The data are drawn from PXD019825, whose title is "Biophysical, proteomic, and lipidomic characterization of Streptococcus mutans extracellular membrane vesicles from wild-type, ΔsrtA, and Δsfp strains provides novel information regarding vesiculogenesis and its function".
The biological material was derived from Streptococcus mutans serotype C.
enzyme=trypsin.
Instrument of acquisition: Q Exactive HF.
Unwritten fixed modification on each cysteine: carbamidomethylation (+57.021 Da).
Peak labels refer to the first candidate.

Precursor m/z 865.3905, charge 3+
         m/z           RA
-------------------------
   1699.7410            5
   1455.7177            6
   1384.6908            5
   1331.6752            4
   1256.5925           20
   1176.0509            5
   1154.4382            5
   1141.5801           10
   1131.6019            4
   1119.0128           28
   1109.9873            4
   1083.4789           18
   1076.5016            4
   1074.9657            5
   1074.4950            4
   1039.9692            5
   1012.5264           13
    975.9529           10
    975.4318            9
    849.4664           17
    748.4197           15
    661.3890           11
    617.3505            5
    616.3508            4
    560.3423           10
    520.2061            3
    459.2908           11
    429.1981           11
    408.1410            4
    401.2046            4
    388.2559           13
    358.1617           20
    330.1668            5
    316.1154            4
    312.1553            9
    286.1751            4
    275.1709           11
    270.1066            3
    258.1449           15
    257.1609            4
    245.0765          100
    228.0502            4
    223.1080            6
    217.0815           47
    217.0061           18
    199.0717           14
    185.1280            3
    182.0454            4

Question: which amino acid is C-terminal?
K, that is, lysine.

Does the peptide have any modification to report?
Yes, the peptide bears deamidation on N1.

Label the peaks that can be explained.
mz,ion
275.17,y2
388.26,y3
459.29,y4
560.34,y5
661.39,y6
748.42,y7
849.47,y8
1012.53,y9
1141.58,y10
1256.59,y11
1384.69,y12
1455.72,y13
1039.97,y18++
1083.48,y19++
1119.01,y20++
245.08,b2
358.16,b3
429.20,b4
257.16,y2-H2O
258.14,y2-NH3
1074.50,y19-H2O++
1074.97,y19-NH3++
1109.99,y20-H2O++
228.05,b2-NH3
217.08,a2
330.17,a3
401.20,a4
185.13,IA internal
286.18,TAL internal
316.12,DEA internal
408.14,YDE internal

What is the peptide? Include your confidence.
N[+0.9840]EIASESYDEAKDEYTSTTALQK - 95%

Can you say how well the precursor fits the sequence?
The error is -2.3 ppm relative to the theoretical m/z of 865.3924.

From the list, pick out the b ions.
b2, b3 and b4.

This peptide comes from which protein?
Large ribosomal subunit protein bL17 (rplQ, Q8DS37), residues 68 to 90.